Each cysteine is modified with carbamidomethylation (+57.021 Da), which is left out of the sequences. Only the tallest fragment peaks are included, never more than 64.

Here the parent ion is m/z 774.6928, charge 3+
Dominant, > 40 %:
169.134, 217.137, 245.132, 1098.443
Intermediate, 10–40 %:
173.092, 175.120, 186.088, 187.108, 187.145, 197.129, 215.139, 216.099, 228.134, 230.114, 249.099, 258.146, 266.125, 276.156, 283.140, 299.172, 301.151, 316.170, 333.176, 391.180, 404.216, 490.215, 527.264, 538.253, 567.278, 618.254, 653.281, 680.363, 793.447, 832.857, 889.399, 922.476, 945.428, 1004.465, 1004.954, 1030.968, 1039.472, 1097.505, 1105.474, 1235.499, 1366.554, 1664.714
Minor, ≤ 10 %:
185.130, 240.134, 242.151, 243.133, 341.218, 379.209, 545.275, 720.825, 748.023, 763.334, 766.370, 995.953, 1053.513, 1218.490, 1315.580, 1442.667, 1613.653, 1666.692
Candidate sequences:
- IMATQIGQIMHGMEQDFDEK (99%)
PTMs: none
Chemical formula: C98H156N26O33S3
Calculated mass: 2321.0490 Da
Error: +3.2 ppm
Explained intensity: 57%
Peptide ends: one end was not made by the enzyme
Order taken from the database: I1-M2, T4-Q5, G7-I9, G12-Q15, E19-K20
Explained peaks: 276.156 y2, 391.180 y3, 538.253 y4, 653.281 y5, 1098.443 y9, 1235.499 y10, 618.254 y10²⁺, 1366.554 y11, 1664.714 y14, 832.857 y14²⁺, 889.399 y15²⁺, 1039.472 y18²⁺, 245.132 b2, 316.170 b3, 545.275 b5, 258.146 y2-H2O, 763.334 y6-H2O, 1218.490 y10-NH3, 1030.968 y18-NH3²⁺, 527.264 b5-H2O, 217.137 a2, 173.092 int. AT, 186.088 int. GQ, 230.114 int. TQ, 242.151 int. QI, 283.140 int. ATQ-H2O, 299.172 int. QIG, 301.151 int. ATQ

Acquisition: The protease here was trypsin. Frag. method: HCD.